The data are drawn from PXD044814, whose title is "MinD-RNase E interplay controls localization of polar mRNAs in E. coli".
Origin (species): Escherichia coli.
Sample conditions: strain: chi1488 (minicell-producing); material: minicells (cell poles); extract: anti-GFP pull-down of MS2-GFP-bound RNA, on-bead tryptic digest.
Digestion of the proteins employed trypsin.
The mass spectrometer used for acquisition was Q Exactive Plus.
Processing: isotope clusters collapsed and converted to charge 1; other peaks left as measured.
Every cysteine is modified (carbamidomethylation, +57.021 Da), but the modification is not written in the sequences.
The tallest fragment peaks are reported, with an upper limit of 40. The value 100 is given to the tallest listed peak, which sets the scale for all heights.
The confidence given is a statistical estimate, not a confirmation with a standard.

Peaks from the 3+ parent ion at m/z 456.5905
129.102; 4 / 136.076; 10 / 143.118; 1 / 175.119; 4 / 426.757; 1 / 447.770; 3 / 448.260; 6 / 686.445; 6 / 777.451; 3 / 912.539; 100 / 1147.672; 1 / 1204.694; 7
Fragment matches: 777.45: y6; 1147.67: y9 +IEK; 1204.69: y10 +G; 129.10: y1-H2O; 136.08: imm Y
Plausible peptides: {"YGIEKPYEKLK": 0.90}
Mods: none
Calculated monoisotopic mass: 1366.7497 Da
Precursor error: +0.0 ppm
Bonds covered: 3 of 10
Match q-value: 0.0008
Protein: Adenylosuccinate lyase (purB, P0AB89)
Position in protein: 396-406
Species: Escherichia coli
Residues whose order the peaks leave open: I3-K5, P6-K11